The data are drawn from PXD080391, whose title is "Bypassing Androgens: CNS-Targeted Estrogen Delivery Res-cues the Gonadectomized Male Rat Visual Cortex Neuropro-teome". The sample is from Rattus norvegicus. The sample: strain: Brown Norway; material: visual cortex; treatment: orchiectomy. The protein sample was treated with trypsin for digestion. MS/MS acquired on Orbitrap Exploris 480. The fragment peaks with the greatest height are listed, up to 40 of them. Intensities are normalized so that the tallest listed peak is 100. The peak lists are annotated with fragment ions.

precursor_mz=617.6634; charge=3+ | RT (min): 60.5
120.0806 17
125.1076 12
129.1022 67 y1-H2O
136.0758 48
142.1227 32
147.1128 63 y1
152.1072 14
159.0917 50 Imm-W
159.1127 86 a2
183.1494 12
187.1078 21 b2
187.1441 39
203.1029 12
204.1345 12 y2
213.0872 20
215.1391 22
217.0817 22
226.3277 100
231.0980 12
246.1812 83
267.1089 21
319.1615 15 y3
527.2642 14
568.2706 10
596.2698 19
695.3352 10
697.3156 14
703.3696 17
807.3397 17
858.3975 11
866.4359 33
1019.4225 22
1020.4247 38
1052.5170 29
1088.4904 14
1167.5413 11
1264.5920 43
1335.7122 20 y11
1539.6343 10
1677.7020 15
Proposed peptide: SVSELPIVHRDWLN[Deamidated]GK
Reliability: about even
Observed mass: 1849.968 Da